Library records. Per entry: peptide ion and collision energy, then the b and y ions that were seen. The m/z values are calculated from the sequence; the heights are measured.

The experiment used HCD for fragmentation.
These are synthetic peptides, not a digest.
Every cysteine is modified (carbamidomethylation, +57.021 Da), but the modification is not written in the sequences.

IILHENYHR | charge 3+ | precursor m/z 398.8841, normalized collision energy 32
175.119 28 y1
227.175 7 b2
295.146 3 y4++
312.178 8 y2
428.196 100 y6++
475.241 8 y3
484.738 20 y7++
541.281 6 y8++
589.284 31 y4
718.327 68 y5
855.386 18 y6
968.470 1 y7

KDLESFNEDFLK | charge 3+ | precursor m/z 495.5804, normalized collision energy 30
147.113 40 y1
244.129 18 b2
260.197 31 y2
357.213 22 b3
360.682 2 b6++
383.193 1 y6++
407.265 25 y3
456.727 2 y7++
486.256 27 b4
522.292 44 y4
573.288 83 b5
651.335 59 y5
720.356 22 b6
765.378 100 y6
834.399 6 b7
912.446 6 y7
1078.469 4 b9
1225.537 2 b10

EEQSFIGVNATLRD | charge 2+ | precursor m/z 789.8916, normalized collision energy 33
259.092 7 b2
290.146 5 y2
387.151 7 b3
403.230 4 y3
474.183 5 b4
504.278 7 y4
621.251 3 b5
689.358 26 y6
788.426 10 y7
845.448 100 y8
958.532 50 y9
1105.600 19 y10
1192.632 21 y11
1320.691 4 y12

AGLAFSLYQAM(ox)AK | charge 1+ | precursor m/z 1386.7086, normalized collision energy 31
242.150 37 b3
365.185 36 y3
436.222 83 y4
460.255 52 b5
547.287 74 b6
564.281 76 y5
660.372 44 b7
727.344 100 y6
823.435 63 b8
927.460 41 y8
951.493 69 b9
1022.531 71 b10

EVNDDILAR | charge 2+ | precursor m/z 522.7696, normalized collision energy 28
175.119 19 y1
229.118 22 b2
246.156 53 y2
343.161 2 b3
359.240 87 y3
408.714 10 y7++
458.188 4 b4
458.248 3 y8++
472.324 42 y4
573.215 2 b5
587.351 47 y5
702.378 42 y6
799.383 10 b7
816.421 100 y7
915.489 2 y8